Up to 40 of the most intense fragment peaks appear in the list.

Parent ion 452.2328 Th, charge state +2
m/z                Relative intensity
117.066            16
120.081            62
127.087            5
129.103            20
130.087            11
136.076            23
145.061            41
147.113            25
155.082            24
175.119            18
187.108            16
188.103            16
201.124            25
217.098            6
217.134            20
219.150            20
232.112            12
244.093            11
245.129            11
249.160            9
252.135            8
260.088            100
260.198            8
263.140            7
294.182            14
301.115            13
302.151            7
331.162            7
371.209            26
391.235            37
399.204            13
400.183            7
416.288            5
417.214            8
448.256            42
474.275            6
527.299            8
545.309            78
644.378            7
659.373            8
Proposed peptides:
- SGDVPGPFK, 0.99
Mods: none
Molecular formula: C41H62N10O13
Calculated mass: 902.4498 Da
Precursor error: +1.4 ppm
Backbone bonds with an ion: 7 of 8
Assigned peaks:
117.066 → a2
120.081 → imm. F
127.087 → PG-CO internal
129.103 → y1-H2O
130.087 → y1-NH3
145.061 → b2
147.113 → y1
155.082 → PG internal
217.134 → PF-CO internal
245.129 → PF internal
252.135 → PGP internal
260.088 → b3
294.182 → y2
302.151 → GPF internal
391.235 → y3
399.204 → PGPF internal
448.256 → y4
545.309 → y5
644.378 → y6

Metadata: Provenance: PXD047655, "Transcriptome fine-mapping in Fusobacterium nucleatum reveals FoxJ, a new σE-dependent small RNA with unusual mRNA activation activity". Sample organism: Fusobacterium nucleatum subsp. nucleatum ATCC 23726. Sample conditions: strain: ATCC 23726; material: cells; genome: NZ_CP028109.1. Peptides were generated by digestion with trypsin. The peptide ions were fragmented by HCD; the mass spectrometer was Orbitrap Fusion.